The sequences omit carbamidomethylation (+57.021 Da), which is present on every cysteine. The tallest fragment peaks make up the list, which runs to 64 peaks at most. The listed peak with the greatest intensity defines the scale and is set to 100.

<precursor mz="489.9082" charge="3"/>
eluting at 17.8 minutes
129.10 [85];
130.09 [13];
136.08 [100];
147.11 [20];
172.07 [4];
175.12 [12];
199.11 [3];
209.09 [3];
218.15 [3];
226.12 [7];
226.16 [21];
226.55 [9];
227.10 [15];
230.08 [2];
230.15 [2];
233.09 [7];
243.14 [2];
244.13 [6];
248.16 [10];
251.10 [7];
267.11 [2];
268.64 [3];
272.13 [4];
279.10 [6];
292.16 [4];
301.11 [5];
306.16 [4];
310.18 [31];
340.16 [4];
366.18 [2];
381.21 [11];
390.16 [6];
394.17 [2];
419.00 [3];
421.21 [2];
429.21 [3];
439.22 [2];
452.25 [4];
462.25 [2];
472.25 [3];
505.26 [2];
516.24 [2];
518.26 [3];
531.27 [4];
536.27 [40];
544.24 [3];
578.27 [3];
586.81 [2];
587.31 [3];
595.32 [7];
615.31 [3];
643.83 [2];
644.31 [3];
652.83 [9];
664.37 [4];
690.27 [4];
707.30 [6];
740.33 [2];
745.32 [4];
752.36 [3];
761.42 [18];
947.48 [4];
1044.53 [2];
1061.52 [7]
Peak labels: 147.11 -> y1+ +K, 310.18 -> y2+ +Y, 439.22 -> y3+ +E, 536.27 -> y4+ +P, 268.64 -> y4++, 664.37 -> y5+ +K, 761.42 -> y6+ +P, 381.21 -> y6++, 947.48 -> y8+ +GE, 1061.52 -> y9+ +N, 531.27 -> y9++, 595.32 -> y10++ +K, 652.83 -> y11++ +D, 279.10 -> b2+ +YD, 707.30 -> b6+, 129.10 -> y1-H2O+, 130.09 -> y1-NH3+, 292.16 -> y2-H2O+, 421.21 -> y3-H2O+, 518.26 -> y4-H2O+, 586.81 -> y10-NH3++, 643.83 -> y11-H2O++, 644.31 -> y11-NH3++, 390.16 -> b3-NH3+, 690.27 -> b6-NH3+, 251.10 -> a2+, 172.07 -> int(NG), 199.11 -> int(EP-CO), 209.09 -> int(EP-H2O), 226.16 -> int(PK), 227.10 -> int(EP), 244.13 -> int(DK), 301.11 -> int(NGE), 429.21 -> int(KNGE), 452.25 -> int(EPKP), 615.31 -> int(PKPEY), 136.08 -> Imm-Y, 587.31 -> y10-NH3++ isotope
Potential peptides:
1. YDKNGEPKPEYK (99%)
Chemical formula: C66H98N16O22 | Intensity explained: 82% | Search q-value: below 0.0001 | Protein match: ABC-type dipeptide transport system, periplasmic component (Ferpe_0761, H9UBI5) | Residues: 158-169 | Protein's organism: Fervidobacterium pennivorans | Precursor neutral mass: 1466.703 Da | Termini: one end was not made by the enzyme

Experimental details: This one is from Fervidobacterium pennivorans DSM 9078. Recorded for this sample: strain: DSM 9078; genome: CP003260. The peptides come from proteins digested with trypsin. Analysis was carried out on Orbitrap Exploris 480.